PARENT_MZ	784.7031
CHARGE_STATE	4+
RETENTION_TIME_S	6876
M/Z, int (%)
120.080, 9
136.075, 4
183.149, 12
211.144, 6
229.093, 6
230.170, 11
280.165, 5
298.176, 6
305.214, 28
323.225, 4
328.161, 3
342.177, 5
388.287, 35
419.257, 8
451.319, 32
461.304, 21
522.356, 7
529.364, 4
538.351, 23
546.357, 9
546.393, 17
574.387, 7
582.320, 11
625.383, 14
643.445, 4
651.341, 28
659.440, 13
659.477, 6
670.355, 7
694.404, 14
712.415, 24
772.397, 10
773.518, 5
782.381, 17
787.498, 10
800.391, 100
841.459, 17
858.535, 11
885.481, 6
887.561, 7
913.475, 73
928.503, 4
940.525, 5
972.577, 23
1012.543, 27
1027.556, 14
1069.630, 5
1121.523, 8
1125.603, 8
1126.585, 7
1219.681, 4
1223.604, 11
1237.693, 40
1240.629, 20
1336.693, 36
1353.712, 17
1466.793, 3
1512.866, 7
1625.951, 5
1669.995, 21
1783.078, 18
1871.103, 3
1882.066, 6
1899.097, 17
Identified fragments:
451.32,y1
538.35,y2
625.38,y3
712.42,y4
841.46,y5
940.53,y6
1027.56,y7
1237.69,y9
1670.00,y10
1783.08,y11
419.26,b1
582.32,b2
800.39,b4
913.48,b5
1012.54,b6
1126.59,b7
1240.63,b8
1353.71,b9
1466.79,b10
1899.10,b11
694.40,y4-H2O
1219.68,y9-H2O
651.34,b3-H2O
782.38,b4-H2O
1223.60,b8-NH3
1336.69,b9-NH3
1882.07,b11-NH3
772.40,a4
885.48,a5
1871.10,a11
183.15,int(PI-CO)
211.14,int(PI)
229.09,int(NN)
280.17,int(PIS-H2O)
298.18,int(PIS)
328.16,int(VNN)
342.18,int(NNL)
546.39,int(LK[+304.2071])
643.45,int(LK[+304.2071]P)
659.48,int(LLK[+304.2071])
773.52,int(NLLK[+304.2071])
136.08,imm Y
305.21,intact tag
Peptide call: [+304.2071]-NYSMIVNNLLK[+304.2071]PISVESSSK[+304.2071]
Confidence: almost certain
Bond coverage: 17 of 19
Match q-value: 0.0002
Organism: Mus musculus

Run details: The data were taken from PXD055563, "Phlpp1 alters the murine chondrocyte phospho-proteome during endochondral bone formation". Organism of origin: Mus musculus. The sample: material: chondrocytes; extract: total protein (unenriched); fraction: 01. The proteins were cleaved with trypsin. The spectra were recorded on Orbitrap Fusion Lumos.